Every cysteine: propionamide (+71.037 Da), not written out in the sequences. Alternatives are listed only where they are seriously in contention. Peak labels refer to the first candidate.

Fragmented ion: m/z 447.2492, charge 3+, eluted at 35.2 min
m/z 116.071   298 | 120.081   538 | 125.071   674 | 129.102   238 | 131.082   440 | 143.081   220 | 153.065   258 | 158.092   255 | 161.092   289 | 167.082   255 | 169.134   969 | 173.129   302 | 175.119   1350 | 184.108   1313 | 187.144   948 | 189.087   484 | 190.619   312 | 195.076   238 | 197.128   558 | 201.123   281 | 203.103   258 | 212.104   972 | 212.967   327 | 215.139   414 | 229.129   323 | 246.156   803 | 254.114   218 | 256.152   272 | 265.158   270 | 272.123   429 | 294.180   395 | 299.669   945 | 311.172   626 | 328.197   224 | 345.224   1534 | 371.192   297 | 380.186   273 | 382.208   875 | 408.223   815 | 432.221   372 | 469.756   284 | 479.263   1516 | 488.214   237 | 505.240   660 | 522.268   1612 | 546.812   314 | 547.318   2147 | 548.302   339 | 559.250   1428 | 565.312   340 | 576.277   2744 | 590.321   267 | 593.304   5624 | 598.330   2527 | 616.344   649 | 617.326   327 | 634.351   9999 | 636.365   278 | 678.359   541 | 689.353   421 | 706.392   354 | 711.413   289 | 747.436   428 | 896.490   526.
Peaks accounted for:
y1	175.12
y2	246.16
y3	345.22
y5	547.32
y6	634.35
y7	747.44
b2	212.10
b4	408.22
b5	522.27
b6	593.30
b7	706.39
y1-NH3	158.09
y2-NH3	229.13
y3-NH3	328.20
y5-H2O²⁺	265.16
y6-H2O	616.34
y6-NH3	617.33
b2-NH3	195.08
b5-NH3	505.24
b6-NH3	576.28
b7-NH3	689.35
a2	184.11
a6	565.31
int. ST-CO	161.09
int. PV-CO	169.13
int. IS-CO	173.13
int. ST	189.09
int. PV	197.13
int. IS	201.12
int. TT	203.10
int. PPV	294.18
int. PVN	311.17
int. PVNA	382.21
int. PPVNA	479.26
ID: NPPVNAISTTVAR (prob. 0.99)
PTMs: none
Molecular formula: C57H98N18O19
Monoisotopic mass: 1338.7256 Da
Intensity explained: 73%
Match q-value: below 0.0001
From protein: Peroxisomal bifunctional enzyme (EHHADH, A0AAA9SND8)
Position in protein: 18-30
Protein's organism: Bos taurus
Neutral mass: 1338.726 Da
Stretches of unproven order: N1-P2, P3-V4

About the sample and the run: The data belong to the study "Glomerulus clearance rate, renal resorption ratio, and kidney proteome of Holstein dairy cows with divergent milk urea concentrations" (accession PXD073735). The material is from Bos taurus. Conditions of this sample: strain: German Holstein; material: kidney cortex and medulla; medium: total mixed ration, 15% crude protein. Enzyme: trypsin. Acquisition was done on Q Exactive HF.